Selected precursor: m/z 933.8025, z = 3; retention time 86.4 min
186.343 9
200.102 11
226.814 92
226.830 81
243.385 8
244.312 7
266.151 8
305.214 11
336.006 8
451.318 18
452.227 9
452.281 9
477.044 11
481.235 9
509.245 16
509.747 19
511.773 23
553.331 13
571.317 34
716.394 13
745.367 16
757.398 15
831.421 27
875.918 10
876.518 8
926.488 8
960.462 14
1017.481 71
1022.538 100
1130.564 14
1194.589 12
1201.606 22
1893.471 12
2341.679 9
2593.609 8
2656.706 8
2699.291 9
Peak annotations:
1022.538 y9
1017.481 b6
571.317 y5
831.421 b4
511.773 y9²⁺
1201.606 b8
757.398 y6
1130.564 b7
960.462 b5
716.394 b3
553.331 b2
1194.589 y11
200.102 internal-AQ
305.214 intact tag
452.227 internal-PPAW
452.281 b1
266.151 internal-PPA
Suggested sequence: [TMTpro]-FTYDEGLAQLYGDPPAWPTPTR 99%
Formula: C124[13C]7H188N28[15N]2O38
Calculated monoisotopic mass: 2798.3876 Da
Error: -0.7 ppm
Matched intensity: 53%
Order not fixed by the main ion series: Q9-Y11, G12-D13, P14-A16, P18-R22

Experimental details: The protein sample was treated with trypsin for digestion. Spectrometer: Orbitrap Fusion Lumos.